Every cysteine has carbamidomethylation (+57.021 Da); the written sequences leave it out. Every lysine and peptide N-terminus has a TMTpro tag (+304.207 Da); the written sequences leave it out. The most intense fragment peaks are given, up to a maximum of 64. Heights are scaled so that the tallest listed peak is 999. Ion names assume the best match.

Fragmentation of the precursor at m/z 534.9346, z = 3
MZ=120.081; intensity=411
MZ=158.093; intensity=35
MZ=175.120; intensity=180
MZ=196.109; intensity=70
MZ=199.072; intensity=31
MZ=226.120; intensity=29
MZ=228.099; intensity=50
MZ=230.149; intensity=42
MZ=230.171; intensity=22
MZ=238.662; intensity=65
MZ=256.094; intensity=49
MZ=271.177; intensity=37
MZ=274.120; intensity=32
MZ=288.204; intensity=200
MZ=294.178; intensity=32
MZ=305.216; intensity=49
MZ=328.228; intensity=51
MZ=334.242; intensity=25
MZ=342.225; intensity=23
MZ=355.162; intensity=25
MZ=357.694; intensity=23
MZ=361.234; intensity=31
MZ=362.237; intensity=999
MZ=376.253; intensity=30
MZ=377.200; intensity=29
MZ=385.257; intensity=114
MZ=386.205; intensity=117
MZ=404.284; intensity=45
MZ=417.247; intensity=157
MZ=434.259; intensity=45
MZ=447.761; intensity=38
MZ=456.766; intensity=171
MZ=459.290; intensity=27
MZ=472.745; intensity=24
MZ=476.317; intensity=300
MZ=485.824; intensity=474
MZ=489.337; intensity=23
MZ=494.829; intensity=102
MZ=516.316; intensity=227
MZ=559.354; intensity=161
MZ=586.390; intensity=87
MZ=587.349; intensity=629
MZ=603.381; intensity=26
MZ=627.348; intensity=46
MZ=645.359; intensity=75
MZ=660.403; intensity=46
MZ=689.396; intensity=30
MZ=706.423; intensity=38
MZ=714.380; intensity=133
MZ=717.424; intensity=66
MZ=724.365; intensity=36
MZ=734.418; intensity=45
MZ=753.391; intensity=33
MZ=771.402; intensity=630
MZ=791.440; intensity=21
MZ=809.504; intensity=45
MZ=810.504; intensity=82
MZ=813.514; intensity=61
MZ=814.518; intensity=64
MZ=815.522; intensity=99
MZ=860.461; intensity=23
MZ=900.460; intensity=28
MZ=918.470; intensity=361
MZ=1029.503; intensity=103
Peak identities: 175.120 (y1 +R), 288.204 (y2 +L), 417.247 (y3 +E), 516.316 (y4 +V), 645.359 (y5 +E), 362.237 (b1 +G), 459.290 (b2 +P), 587.349 (b3 +Q), 734.418 (b4 +F), 791.440 (b5 +G), 158.093 (y1-NH3), 271.177 (y2-NH3), 627.348 (y5-H2O), 714.380 (y6-H3PO4), 357.694 (y6-H3PO4^2), 771.402 (y7-H3PO4), 386.205 (y7-H3PO4^2), 918.470 (y8-H3PO4), 860.461 (b6-H3PO4), 334.242 (a1), 559.354 (a3), 706.423 (a4), 226.120 (PQ internal), 120.081 (immonium F), 305.216 (tag ion)
Best match: GPQFGS[Phospho]EVELR (prob. 99%)
Elemental formula: C61[13C]7H109N16[15N]2O24P
Error: +2.8 ppm
Measured neutral mass: 1601.782 Da
Stretches of unproven order: none

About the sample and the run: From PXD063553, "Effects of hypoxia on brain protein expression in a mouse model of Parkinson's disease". Taxonomy: Mus musculus. Sample details: strain: C57BL/6J; material: substantia nigra; extract: phosphopeptide enrichment (Fe-NTA); method: TMTpro multiplex, Orbitrap LC-MS/MS; mixed conditions: alpha-synuclein monomer or preformed fibril injection, normoxia (21% oxygen) or hypoxia (11% oxygen). The protein sample was treated with trypsin for digestion. The fragments were produced by HCD.